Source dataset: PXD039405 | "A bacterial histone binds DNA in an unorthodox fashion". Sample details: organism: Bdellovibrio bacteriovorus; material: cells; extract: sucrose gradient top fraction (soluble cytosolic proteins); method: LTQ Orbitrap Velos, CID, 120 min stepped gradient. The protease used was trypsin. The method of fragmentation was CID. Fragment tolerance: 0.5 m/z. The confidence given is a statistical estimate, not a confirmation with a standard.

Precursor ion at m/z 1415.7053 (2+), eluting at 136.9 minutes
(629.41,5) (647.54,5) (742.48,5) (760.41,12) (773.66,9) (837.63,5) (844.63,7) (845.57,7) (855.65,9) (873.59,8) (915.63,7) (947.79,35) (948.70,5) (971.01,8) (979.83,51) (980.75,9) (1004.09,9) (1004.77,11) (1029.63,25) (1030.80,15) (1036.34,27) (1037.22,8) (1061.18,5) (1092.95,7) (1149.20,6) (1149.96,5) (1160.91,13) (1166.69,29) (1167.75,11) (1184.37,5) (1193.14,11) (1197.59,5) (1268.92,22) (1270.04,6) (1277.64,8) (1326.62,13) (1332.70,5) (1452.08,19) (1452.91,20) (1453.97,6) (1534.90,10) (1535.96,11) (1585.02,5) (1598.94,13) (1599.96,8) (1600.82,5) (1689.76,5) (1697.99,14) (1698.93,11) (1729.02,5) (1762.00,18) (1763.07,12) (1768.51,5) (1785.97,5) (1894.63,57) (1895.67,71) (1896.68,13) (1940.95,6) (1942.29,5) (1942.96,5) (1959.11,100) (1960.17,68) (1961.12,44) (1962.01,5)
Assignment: DDSESLLLPVYM(ox)GVEHNAASWLVLR
Confidence: very high
Could also be: n/a
Mods: oxidation on M12 | Chemical formula: C126H196N32O40S | Explained intensity: 37% | Backbone bonds with an ion: 14 of 24 | Source protein: Major outer membrane protein (Bd0427, Q6MQN4) | Species: Bdellovibrio bacteriovorus | Precursor neutral mass: 2829.396 Da | Residues the ladder does not order: D1-E4, P9-V10, G13-V14, S20-R25
Annotation: 629.41 [b(6)-H2O]; 647.54 [b(6)]; 742.48 [b(7)-H2O]; 760.41 [b(7)]; 773.66 [y(6)]; 844.63 [y(7)]; 855.65 [b(8)-H2O]; 873.59 [b(8)]; 915.63 [y(8)]; 979.83 [y(17)^2]; 1029.63 [y(9)]; 1030.80 [y(9) iso1]; 1036.34 [y(18)^2]; 1092.95 [y(19)^2]; 1149.20 [y(20)^2]; 1166.69 [y(10)]; 1167.75 [y(10) iso1]; 1193.14 [y(21)^2]; 1277.64 [y(11)-H2O]; 1452.08 [y(13)]; 1452.91 [y(13) iso1]; 1535.96 [b(14)]; 1598.94 [y(14)]; 1599.96 [y(14) iso1]; 1762.00 [y(15)]; 1763.07 [y(15) iso1]; 1940.95 [y(17)-NH3]